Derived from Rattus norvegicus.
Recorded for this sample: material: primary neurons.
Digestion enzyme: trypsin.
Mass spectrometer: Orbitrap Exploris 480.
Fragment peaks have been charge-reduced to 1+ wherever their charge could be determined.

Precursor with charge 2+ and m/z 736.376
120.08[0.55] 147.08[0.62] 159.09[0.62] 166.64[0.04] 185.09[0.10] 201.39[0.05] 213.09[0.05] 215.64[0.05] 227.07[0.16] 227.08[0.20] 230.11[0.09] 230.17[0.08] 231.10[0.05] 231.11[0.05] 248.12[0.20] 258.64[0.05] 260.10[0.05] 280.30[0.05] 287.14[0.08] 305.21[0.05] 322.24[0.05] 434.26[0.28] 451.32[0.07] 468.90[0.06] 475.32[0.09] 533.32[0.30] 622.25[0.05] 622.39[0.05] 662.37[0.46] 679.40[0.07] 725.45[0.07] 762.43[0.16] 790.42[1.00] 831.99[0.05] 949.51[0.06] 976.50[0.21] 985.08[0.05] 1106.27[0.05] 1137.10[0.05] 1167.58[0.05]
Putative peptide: (tmtpro)-EVEQWFTTQ (99%)
PTMs: a TMTpro tag on the N-terminus; Elemental formula: C61[13C]7H99N13[15N]2O21; Theoretical neutral mass: 1470.7315 Da; Backbone bonds with an ion: 7 of 8; Residues the ladder does not order: F6-T7
Fragment ions: 120.08: imm F; 147.08: y1; 159.09: imm W; 230.11: y2-H2O; 231.10: y2-NH3; 248.12: y2; 305.21: whole tag; 434.26: b1; 533.32: b2; 662.37: b3; 762.43: a4; 790.42: b4; 976.50: b5